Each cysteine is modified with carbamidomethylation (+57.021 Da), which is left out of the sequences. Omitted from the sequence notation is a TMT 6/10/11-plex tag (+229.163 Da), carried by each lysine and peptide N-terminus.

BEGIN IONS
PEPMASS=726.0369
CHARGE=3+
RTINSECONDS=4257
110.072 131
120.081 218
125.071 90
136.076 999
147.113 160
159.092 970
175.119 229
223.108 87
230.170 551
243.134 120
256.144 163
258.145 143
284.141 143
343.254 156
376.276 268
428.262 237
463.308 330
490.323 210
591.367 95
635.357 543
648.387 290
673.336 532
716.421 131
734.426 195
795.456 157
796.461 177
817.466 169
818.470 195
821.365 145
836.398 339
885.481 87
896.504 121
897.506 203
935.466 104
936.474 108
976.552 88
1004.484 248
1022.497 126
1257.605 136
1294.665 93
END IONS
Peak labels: {"136.076": "Imm-Y", "159.092": "Imm-W", "230.170": "tag ion", "635.357": "y4", "673.336": "b4", "836.398": "b5", "463.308": "y2", "376.276": "y1", "1004.484": "b7-H2O", "734.426": "y5", "1022.497": "b7", "936.474": "b6 iso1", "935.466": "b6"}
ID: DVNDYVSYAWVGDSK
Chance of being right: 0.99
Formula: C93[13C]8H148N20[15N]2O31
Backbone bonds with an ion: 8 of 14
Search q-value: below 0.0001
Source protein: Inositol polyphosphate 5-phosphatase K (INPP5K, Q9BT40)

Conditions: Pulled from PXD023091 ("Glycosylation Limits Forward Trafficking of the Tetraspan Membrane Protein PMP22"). In terms of species, the sample is from Homo sapiens. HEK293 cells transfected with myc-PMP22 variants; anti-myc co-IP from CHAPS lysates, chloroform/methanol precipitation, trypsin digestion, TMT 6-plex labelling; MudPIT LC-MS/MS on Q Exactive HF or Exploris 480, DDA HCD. Sample conditions: strain: HEK293; material: cell lysate; treatment: anti-myc co-immunoprecipitation (PMP22 bait); extract: anti-myc immunoprecipitate; method: TMT 6-plex, MudPIT LC-MS/MS. Proteolytic enzyme: trypsin. The data were collected using HCD fragmentation.